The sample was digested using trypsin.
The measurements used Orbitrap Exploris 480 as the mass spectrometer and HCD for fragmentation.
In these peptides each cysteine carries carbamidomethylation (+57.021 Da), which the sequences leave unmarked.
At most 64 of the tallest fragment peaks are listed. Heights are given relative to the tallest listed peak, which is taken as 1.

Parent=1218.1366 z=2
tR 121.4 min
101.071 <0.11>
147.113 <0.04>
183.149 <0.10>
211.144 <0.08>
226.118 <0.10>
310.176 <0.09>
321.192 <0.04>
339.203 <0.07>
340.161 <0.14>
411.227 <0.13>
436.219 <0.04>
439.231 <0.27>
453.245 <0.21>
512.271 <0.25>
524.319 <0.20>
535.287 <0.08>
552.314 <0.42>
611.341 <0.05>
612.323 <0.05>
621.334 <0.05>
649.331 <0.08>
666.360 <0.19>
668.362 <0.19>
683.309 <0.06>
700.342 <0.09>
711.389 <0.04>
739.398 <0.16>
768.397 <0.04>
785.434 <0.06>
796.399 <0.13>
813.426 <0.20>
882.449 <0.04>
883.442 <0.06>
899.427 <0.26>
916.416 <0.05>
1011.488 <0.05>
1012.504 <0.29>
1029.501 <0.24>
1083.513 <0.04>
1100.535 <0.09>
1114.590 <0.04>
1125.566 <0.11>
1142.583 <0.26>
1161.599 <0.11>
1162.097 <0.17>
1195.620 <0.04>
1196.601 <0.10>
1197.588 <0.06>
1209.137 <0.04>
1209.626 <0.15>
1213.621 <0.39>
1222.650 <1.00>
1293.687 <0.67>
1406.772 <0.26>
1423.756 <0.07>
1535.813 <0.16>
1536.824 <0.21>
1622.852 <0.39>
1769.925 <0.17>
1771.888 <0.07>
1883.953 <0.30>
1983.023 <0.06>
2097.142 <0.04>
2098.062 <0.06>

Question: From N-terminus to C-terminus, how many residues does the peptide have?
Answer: 22 residues.

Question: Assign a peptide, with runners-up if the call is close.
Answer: LPQNVNFSEIAPILCAGVTTYK (99%)

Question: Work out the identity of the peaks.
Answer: Q immonium = 101.07, y1 = 147.11, a2 = 183.15, b2 = 211.14, internal-PQ = 226.12, y2 = 310.18, b3-H2O = 321.19, b3 = 339.20, internal-PQN = 340.16, y3 = 411.23, b4-NH3 = 436.22, internal-PQNV = 439.23, b4 = 453.25, y4 = 512.27, a5 = 524.32, b5-NH3 = 535.29, b5 = 552.31, y5 = 611.34, b6-NH3 = 649.33, b6 = 666.36, y6 = 668.36, internal-PQNVNF = 700.34, y7 = 739.40, a7 = 785.43, b7-NH3 = 796.40, b7 = 813.43, b8-H2O = 882.45, y8 = 899.43, b9-H2O = 1011.49, y9 = 1012.50, b9 = 1029.50, a10 = 1114.59, b10-NH3 = 1125.57, b10 = 1142.58, y21++ = 1161.60, y21++ iso1 = 1162.10, b11-H2O = 1195.62, b11-NH3 = 1196.60, precursor-H2O++ = 1209.14, precursor-NH3++ = 1209.63, b11 = 1213.62, y11 = 1222.65, y12 = 1293.69, y13 = 1406.77, b13 = 1423.76, y14 = 1535.81, y14 iso1 = 1536.82, y15 = 1622.85, y16 = 1769.93, y17 = 1883.95, y18 = 1983.02

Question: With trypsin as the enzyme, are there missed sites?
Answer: Missed cleavages: none.

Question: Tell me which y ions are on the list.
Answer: y1, y2, y3, y4, y5, y6, y7, y8, y9, y11, y12, y13, y14, y15, y16, y17, y18 and y21.